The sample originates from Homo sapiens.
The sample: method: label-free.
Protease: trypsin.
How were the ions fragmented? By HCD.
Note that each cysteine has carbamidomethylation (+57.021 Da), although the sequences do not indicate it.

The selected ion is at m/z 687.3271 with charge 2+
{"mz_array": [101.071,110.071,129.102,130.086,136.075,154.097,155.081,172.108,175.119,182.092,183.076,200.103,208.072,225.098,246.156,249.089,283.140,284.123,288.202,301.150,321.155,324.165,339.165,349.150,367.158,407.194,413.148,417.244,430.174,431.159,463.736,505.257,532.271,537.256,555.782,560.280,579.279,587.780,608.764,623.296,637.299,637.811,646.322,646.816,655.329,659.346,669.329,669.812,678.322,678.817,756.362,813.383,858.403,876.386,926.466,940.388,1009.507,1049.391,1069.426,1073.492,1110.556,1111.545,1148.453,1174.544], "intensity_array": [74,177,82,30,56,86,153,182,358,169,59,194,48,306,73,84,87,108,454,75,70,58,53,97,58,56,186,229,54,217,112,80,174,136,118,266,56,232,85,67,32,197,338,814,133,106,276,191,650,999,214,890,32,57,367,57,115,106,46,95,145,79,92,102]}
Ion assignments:
y1 175.12
y2 288.20
y3 417.24
y4 532.27
y5 669.33
y6 756.36
y7 813.38
y7++ 407.19
y8 926.47
y8++ 463.74
y9 1073.49
y9++ 537.26
y10 1174.54
y10++ 587.78
y11++ 623.30
b2 200.10
b3 301.15
y9-CH4SO 1009.51
y9-CH4SO++ 505.26
y10-CH4SO 1110.56
y10-CH4SO++ 555.78
b2-H2O 182.09
b2-NH3 183.08
b3-H2O 283.14
b3-NH3 284.12
b4-H2O 430.17
b4-NH3 431.16
b9-NH3 940.39
b10-NH3 1069.43
a1 101.07
a2 172.11
p-CH4SO++ 655.33
p-H2O++ 678.32
p-NH3++ 678.82
int SH 225.10
int TM(ox) 249.09
Imm-H 110.07
Assignment: QATM(ox)LGSHDELR
Probability correct: 0.99
Chemical formula: C55H92N18O21S
Cleavages seen: 11 of 11
Protein match: DNA-directed RNA polymerase I subunit RPA1 (POLR1A, O95602)
Residues: 1683-1694
Neutral mass: 1372.640 Da